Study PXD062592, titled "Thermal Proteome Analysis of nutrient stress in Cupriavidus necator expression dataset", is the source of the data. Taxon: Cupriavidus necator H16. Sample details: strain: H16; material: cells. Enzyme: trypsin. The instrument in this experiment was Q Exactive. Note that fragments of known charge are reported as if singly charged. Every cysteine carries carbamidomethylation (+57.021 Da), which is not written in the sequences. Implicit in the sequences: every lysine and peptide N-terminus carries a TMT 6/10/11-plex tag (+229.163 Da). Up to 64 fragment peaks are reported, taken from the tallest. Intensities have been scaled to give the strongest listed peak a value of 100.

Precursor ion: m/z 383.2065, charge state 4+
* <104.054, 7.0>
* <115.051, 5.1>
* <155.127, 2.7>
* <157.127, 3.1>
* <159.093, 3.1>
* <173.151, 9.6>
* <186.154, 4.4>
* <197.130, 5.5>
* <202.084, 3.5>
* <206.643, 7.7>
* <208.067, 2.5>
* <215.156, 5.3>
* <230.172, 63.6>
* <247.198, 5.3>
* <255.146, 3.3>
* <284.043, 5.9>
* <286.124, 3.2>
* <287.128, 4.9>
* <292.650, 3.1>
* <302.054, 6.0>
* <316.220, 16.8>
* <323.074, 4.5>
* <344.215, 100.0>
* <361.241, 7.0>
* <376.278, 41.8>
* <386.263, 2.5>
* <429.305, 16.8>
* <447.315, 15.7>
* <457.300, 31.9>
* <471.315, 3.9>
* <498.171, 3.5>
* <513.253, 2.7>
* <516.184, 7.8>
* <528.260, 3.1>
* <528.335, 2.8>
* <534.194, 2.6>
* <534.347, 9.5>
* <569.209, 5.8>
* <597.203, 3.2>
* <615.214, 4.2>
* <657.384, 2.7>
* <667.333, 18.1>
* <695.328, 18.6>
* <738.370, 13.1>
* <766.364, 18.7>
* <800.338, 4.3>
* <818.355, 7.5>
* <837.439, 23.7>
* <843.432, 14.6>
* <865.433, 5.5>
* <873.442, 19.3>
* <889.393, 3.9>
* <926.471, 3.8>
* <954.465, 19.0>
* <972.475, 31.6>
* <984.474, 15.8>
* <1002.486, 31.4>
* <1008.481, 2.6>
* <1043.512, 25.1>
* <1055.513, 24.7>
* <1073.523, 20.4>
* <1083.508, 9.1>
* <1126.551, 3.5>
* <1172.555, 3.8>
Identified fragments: 376.278 y1 +K, 447.315 y2 +A, 534.347 y3 +S, 1002.486 y7, 1073.523 y8 +A, 344.215 b1 +N, 457.300 b2 +I, 528.335 b3 +A, 695.328 b4 +E(ca), 766.364 b5 +A, 865.433 b6 +V, 1083.508 b8 +MS, 984.474 y7-H2O, 1055.513 y8-H2O, 528.260 y8-H2O²⁺, 316.220 a1, 429.305 a2, 667.333 a4, 738.370 a5, 837.439 a6, 104.054 imm(M), 230.172 cleaved tag
Shortlist: {"NIAEAVMSAK, carrying a calcium ion in place of two protons (+37.947 Da) at an undetermined site": "90%"}
From protein: Elongation factor G (fusA, Q0K611) | Location: 691-700 | Organism: Cupriavidus necator